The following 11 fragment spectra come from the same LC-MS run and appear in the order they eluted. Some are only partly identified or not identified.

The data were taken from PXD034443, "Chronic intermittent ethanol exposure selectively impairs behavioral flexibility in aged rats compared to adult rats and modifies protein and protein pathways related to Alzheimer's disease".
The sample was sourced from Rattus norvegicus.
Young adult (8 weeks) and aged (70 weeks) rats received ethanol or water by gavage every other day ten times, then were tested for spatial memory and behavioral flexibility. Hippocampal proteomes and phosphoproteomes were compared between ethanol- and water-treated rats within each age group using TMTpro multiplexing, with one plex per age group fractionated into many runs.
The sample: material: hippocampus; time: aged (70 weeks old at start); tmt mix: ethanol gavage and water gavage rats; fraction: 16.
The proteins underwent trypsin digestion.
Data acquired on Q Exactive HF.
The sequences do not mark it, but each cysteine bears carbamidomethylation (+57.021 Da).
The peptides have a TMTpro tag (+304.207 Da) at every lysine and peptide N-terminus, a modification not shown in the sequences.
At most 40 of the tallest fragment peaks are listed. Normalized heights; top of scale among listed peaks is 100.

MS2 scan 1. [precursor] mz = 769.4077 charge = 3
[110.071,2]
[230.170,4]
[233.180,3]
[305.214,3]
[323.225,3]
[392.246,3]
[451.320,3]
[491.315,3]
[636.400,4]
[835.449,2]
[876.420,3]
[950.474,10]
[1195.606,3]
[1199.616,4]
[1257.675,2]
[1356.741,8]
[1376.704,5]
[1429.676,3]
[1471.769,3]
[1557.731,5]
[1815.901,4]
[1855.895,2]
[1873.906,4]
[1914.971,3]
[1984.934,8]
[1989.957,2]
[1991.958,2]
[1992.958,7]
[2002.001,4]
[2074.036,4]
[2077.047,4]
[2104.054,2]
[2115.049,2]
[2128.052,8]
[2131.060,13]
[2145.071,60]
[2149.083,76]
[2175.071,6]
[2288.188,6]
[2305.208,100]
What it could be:
1. SVTNEDVTQEQLGGAK, carrying a sodium ion in place of a proton (+21.982 Da) at an undetermined site [possible, 40%]
2. anything else [possible, 60%]
Explained peaks:
y1: 451.320
y4: 636.400
y9: 1257.675
y10: 1356.741
y11: 1471.769
y14: 1815.901
y15: 1914.971
b1: 392.246
b2: 491.315
b5: 835.449
b6: 950.474
b10: 1429.676
b11: 1557.731
b15: 1855.895
cleaved tag: 305.214

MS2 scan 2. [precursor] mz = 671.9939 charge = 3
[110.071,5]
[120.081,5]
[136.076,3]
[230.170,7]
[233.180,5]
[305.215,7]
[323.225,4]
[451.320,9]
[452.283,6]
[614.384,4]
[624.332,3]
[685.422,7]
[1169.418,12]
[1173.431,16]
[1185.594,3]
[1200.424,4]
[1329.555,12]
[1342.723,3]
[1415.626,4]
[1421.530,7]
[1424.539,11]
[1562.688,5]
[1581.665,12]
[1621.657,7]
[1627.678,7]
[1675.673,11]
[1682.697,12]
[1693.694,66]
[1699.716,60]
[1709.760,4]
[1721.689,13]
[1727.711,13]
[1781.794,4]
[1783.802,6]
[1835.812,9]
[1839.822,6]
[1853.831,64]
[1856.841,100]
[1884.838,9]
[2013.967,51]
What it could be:
1. FFSCMQSDFSK + a sodium ion in place of a proton (+21.982 Da) (site open) [unlikely, 35%]
2. anything else [likely, 65%]
Explained peaks:
y1: 451.320
y3: 685.422
y9: 1415.626
y10: 1562.688
b1: 452.283
b8: 1329.555
p: 2013.967
immonium F: 120.081
cleaved tag: 305.215

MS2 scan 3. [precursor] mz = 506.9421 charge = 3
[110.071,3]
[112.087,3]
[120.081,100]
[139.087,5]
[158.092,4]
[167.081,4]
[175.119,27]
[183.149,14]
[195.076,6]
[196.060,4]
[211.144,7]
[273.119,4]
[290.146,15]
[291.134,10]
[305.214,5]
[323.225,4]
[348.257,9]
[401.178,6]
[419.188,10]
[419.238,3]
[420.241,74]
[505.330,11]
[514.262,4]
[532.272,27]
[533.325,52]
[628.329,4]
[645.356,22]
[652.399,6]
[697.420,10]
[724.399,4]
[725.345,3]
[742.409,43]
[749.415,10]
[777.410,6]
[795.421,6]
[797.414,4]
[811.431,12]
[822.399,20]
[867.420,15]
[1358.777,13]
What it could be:
1. DLFD[-18.0106]PIIEDR [probable, 90%]
PTMs: dehydration on D4
Precursor error: -0.4 ppm
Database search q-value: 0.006
Protein's organism: Rattus norvegicus
Explained peaks:
y1: 175.119
y2: 290.146
y3: 419.188
y4: 532.272
y5: 645.356
y6: 742.409
b1: 420.241
b2: 533.325
b4: 777.410
y1-NH3: 158.092
y2-NH3: 273.119
y3-H2O: 401.178
y4-H2O: 514.262
y5-NH3: 628.329
y6-H2O: 724.399
y7-NH3: 822.399
a2: 505.330
a3: 652.399
a4: 749.415
int D[-18.0106]P-CO: 167.081
int PI-CO: 183.149
int D[-18.0106]P: 195.076
int PI: 211.144
immonium R-NH3: 112.087
immonium F: 120.081
cleaved tag: 305.214

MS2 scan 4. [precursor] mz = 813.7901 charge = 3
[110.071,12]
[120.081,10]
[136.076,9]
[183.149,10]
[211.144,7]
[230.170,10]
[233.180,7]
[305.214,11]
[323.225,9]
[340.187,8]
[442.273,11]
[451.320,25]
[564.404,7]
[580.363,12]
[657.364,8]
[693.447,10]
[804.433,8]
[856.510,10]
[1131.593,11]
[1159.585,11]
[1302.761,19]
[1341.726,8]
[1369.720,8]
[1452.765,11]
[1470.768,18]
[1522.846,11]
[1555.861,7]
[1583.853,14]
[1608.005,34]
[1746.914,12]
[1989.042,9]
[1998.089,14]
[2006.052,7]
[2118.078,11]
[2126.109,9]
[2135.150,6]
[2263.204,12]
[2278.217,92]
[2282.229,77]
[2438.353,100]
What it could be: no confident match

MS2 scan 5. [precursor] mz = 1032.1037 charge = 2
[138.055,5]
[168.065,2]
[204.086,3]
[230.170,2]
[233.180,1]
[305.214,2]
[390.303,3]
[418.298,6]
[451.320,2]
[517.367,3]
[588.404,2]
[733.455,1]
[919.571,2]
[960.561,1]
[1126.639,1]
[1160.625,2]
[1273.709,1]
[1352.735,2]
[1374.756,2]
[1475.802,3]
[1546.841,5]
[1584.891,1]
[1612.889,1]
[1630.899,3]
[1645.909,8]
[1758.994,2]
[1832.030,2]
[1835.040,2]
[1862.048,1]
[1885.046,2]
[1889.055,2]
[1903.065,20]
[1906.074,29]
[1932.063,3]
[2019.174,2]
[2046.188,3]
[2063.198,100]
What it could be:
1. IVATTLSNPELFK with a sodium ion in place of a proton (+21.982 Da) (unlocalised) [probable, 90%]
Protein's organism: Rattus norvegicus
Explained peaks:
y1: 451.320
y7: 1160.625
y8: 1273.709
y9: 1374.756
y10: 1475.802
y11: 1546.841
y12: 1645.909
b1: 418.298
b2: 517.367
b3: 588.404
b10: 1352.735
b12: 1612.889
a1: 390.303
a12: 1584.891
p: 2063.198
cleaved tag: 305.214

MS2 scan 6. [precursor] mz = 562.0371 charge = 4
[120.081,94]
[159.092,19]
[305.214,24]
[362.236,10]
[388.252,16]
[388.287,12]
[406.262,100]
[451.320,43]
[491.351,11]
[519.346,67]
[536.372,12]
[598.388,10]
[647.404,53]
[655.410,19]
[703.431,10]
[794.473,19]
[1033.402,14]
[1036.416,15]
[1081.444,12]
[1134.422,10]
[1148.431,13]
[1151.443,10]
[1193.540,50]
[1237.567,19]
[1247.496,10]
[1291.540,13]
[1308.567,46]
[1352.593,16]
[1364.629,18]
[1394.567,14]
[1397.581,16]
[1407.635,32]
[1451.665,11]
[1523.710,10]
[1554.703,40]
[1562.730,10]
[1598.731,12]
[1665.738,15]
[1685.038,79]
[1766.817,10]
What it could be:
1. TIQFVDWCPTGFK with a calcium ion in place of two protons (+37.947 Da) (unlocalised) [probable, 90%]
Explained peaks:
y1: 451.320
y2: 598.388
y3: 655.410
y8: 1352.593
y9: 1451.665
y10: 1598.731
b1: 406.262
b2: 519.346
b3: 647.404
b4: 794.473
a2: 491.351
immonium F: 120.081
immonium W: 159.092
cleaved tag: 305.214

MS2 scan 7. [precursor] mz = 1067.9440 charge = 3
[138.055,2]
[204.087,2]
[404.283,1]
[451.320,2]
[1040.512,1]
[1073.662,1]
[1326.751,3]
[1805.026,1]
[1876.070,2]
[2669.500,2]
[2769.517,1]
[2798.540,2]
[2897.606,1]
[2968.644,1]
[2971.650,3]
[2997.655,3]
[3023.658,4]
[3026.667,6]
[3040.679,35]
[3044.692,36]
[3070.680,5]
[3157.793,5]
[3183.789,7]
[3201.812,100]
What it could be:
1. VETGILRPGMVVTFAPVNITTEVK + a sodium ion in place of a proton (+21.982 Da) (site open) [possible, 40%]
2. anything else [possible, 60%]
Explained peaks:
y1: 451.320
y9: 1326.751
y22: 2669.500
y23: 2798.540
b1: 404.283
b7: 1073.662
b14: 1805.026
b15: 1876.070
p: 3201.812

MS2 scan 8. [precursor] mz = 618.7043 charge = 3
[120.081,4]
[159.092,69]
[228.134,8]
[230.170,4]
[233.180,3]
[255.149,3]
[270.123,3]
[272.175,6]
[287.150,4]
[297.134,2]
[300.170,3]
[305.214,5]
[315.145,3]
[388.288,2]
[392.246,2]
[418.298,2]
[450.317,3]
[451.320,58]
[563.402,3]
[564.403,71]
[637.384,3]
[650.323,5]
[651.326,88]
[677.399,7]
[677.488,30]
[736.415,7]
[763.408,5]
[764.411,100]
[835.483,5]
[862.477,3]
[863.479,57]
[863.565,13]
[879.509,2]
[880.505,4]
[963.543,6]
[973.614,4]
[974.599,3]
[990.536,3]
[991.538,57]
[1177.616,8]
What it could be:
1. SGSDIVQWLIK [confident, 99%]
PTMs: only the fixed ones
Precursor error: +0.2 ppm
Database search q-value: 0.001
Protein's organism: Rattus norvegicus
Termini: one end was not made by the enzyme
Explained peaks:
y1: 451.320
y2: 564.403
y3: 677.488
y4: 863.565
b1: 392.246
b4: 651.326
b5: 764.411
b6: 863.479
b7: 991.538
b8: 1177.616
y5-NH3: 974.599
a5: 736.415
a6: 835.483
a7: 963.543
int VQ: 228.134
int WL-CO: 272.175
int QW-CO: 287.150
int WL: 300.170
int QW: 315.145
immonium W: 159.092
cleaved tag: 305.214

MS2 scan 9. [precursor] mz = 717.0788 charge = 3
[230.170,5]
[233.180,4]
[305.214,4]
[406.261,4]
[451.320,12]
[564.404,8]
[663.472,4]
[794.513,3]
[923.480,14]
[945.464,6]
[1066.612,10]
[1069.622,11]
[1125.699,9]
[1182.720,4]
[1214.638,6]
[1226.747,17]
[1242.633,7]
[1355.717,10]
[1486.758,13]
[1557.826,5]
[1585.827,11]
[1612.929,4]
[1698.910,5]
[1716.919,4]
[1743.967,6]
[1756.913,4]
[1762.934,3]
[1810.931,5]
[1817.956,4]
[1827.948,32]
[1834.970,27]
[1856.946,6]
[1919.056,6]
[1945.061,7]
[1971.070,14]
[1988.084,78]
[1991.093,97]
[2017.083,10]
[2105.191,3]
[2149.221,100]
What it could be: unassigned

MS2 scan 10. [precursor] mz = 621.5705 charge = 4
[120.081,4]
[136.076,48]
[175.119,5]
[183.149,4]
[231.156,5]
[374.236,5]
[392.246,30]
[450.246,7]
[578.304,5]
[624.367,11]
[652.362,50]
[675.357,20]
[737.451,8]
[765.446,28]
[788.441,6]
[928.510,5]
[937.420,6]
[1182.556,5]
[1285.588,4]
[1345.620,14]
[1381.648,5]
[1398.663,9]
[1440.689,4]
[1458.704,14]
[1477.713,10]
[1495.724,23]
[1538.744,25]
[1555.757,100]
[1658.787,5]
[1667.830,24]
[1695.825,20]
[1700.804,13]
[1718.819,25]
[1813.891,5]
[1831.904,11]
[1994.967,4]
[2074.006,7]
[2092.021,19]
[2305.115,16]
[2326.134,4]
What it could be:
1. SPYLYPLYGLGELPQGFAR + a calcium ion in place of two protons (+37.947 Da) (site open) [probable, 90%]
Explained peaks:
y1: 175.119
y4: 450.246
y5: 578.304
y6: 675.357
y7: 788.441
y11: 1182.556
y12: 1345.620
y13: 1458.704
y14: 1555.757
y15: 1718.819
y16: 1831.904
y17: 1994.967
y18: 2092.021
b1: 392.246
b3: 652.362
b4: 765.446
b5: 928.510
b12: 1695.825
y8-H2O: 937.420
y13-H2O: 1440.689
y14-NH3: 1538.744
y15-H2O: 1700.804
y16-H2O: 1813.891
b16-NH3: 2074.006
a3: 624.367
a4: 737.451
a12: 1667.830
immonium F: 120.081
immonium Y: 136.076

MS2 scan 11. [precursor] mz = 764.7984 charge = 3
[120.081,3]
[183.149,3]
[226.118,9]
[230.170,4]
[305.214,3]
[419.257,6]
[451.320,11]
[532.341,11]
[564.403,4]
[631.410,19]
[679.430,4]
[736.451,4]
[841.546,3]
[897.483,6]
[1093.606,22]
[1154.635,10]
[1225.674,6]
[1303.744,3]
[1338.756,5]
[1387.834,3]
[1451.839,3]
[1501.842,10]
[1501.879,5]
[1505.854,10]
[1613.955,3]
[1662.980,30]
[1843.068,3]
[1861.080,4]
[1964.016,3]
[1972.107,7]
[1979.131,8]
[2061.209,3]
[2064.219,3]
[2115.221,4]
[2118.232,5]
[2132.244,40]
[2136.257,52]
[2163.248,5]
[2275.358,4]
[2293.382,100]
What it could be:
1. NLVPLLLAPENLVEK, carrying a sodium ion in place of a proton (+21.982 Da) at an undetermined site [probable, 90%]
Explained peaks:
y1: 451.320
y3: 679.430
y7: 1154.635
y8: 1225.674
y9: 1338.756
y10: 1451.839
b1: 419.257
b2: 532.341
b3: 631.410
b5: 841.546
b12: 1613.955
cleaved tag: 305.214